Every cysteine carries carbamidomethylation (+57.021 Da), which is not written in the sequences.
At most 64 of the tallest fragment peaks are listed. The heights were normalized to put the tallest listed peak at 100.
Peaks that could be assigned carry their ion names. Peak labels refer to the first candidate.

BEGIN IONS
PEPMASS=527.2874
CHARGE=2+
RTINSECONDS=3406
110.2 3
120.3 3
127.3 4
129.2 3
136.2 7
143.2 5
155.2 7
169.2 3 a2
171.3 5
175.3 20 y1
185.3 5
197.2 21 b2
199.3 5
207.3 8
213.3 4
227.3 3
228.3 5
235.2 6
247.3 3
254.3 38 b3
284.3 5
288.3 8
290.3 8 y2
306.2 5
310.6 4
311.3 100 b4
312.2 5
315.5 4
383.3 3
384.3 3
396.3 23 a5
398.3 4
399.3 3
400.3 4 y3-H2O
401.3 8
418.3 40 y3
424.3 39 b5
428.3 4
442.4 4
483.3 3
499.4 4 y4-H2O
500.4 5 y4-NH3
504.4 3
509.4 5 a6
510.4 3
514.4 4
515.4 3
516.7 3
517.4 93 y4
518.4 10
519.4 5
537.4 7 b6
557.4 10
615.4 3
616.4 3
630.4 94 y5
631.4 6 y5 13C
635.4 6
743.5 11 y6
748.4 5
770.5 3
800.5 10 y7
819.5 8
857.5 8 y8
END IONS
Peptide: VN(-nh3)GGLLVQDR (75%)
Measured neutral mass: 1052.560 Da

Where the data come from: Digestion enzyme: trypsin. Instrument | Orbitrap Fusion Lumos. Expect fragment mass errors of up to 0.5 m/z.